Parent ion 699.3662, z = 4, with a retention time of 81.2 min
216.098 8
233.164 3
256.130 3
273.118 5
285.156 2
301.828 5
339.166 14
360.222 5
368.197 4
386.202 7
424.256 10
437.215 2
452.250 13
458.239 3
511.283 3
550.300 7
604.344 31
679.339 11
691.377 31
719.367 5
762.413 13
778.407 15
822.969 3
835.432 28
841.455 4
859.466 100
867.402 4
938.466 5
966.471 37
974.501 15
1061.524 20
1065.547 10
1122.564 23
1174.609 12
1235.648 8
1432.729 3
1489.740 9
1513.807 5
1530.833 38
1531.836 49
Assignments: 360.222 is y4+, 604.344 is y6+ +PF, 691.377 is y7+ +S, 762.413 is y8+ +A, 859.466 is y9+ +P, 974.501 is y10+ +D, 1061.524 is y11+ +S, 1174.609 is y12+ +I, 437.215 is b4+, 550.300 is b5+ +L, 679.339 is b6+ +E, 778.407 is b7+ +V, 835.432 is b8+ +G, 966.471 is b9+ +M, 1065.547 is b10+ +V, 1122.564 is b11+ +G, 1235.648 is b12+ +I, 841.455 is y9-H2O+, 1432.729 is b14-H2O+, 1489.740 is b15-H2O+, 216.098 is internal NT, 256.130 is internal PAS, 273.118 is internal NTG, 285.156 is internal GIN, 386.202 is internal GINT, 458.239 is internal PFGGV
Best candidate: VAEHLEVGMVGINTGLISDPASPFGGVK (confidence 0.99)
Theoretical neutral mass: 2793.4371 Da
Error: -0.5 ppm
Matched intensity: 72%
Backbone bonds with an ion: 17 of 27
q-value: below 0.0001
From protein: Succinate-semialdehyde dehydrogenase (SMACR_00212, A0A8S9A7Z7)
Observed mass: 2793.436 Da
Order not fixed by the main ion series: V1-H4, N13-L16, P23-F24, G25-K28

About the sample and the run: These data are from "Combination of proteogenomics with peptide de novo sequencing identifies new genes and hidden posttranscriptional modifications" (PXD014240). Sample from Sordaria macrospora. Conditions of this sample: strain: R19027 (wild type); genotype: wild type; genome: PRJNA391581; material: mycelium; time: 7 days; medium: BMM liquid medium; method: trypsin digestion, pH 8. Proteins were proteolysed with trypsin.